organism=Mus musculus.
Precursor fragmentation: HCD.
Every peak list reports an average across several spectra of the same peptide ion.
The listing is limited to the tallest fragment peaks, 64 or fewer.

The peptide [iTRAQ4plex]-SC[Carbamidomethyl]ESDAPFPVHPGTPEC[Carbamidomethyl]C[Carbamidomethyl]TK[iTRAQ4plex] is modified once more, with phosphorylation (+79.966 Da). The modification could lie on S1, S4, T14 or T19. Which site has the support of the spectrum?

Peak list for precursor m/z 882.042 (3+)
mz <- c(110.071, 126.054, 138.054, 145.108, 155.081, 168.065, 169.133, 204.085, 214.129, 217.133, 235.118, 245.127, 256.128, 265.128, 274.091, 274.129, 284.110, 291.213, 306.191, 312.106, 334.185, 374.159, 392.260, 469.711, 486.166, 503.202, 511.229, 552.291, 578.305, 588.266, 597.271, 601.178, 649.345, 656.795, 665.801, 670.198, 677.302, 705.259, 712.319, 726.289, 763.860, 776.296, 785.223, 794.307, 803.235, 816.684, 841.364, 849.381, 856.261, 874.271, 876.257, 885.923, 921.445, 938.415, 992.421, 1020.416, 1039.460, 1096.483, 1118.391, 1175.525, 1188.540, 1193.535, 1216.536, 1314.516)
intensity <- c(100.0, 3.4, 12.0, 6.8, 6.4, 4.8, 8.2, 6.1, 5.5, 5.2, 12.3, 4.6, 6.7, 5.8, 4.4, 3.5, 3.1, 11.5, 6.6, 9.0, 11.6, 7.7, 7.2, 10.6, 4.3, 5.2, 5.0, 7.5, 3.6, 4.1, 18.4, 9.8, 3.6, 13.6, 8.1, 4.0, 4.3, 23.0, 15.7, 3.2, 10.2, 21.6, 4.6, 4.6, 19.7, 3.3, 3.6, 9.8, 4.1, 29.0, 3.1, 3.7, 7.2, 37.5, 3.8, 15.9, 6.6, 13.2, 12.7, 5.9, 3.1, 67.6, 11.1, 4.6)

It is S1, and not S4, that fits b1 at 312.106 and b3 at 601.178. b5 at 803.235, b6 at 874.271 and y9 at 1193.535 will fit S1 but will not fit T14. Placement on S1 fits b6 at 874.271, y6 at 938.415 and y9 at 1193.535; placement on T19 does not. The peptide is [iTRAQ4plex]-S[Phospho]C[Carbamidomethyl]ESDAPFPVHPGTPEC[Carbamidomethyl]C[Carbamidomethyl]TK[iTRAQ4plex]; the site is S1.

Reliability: 99%
Fragment matches: 110.07 (H immonium), 145.11 (whole tag), 155.08 (internal PG), 217.13 (internal PF-28), 235.12 (internal HP), 245.13 (internal PF), 256.13 (internal PGT), 284.11 (a1), 291.21 (y1), 312.11 (b1), 334.19 (internal PVH), 374.16 (b2-98), 392.26 (y2), 469.71 (y6(2+)), 503.20 (b3-98), 511.23 (y7-18(2+)), 552.29 (y3), 578.31 (internal PFPVH), 588.27 (y9-18(2+)), 597.27 (y9(2+)), 601.18 (b3), 656.80 (y10-18(2+)), 665.80 (y10(2+)), 670.20 (b4-18), 677.30 (b11-98(2+)), 705.26 (b5-98), 712.32 (y4), 726.29 (b11(2+)), 763.86 (y12(2+)), 776.30 (b6-98), 785.22 (b5-18), 803.24 (b5), 841.36 (y5), 849.38 (precursor-98(3+)), 856.26 (b6-18), 874.27 (b6), 885.92 (y14(2+)), 921.45 (y15(2+)), 938.42 (y6), 1020.42 (b8-98), 1039.46 (y7), 1096.48 (y8), 1118.39 (b8), 1175.53 (y9-18), 1193.54 (y9), 1216.54 (b10-98), 1314.52 (b10)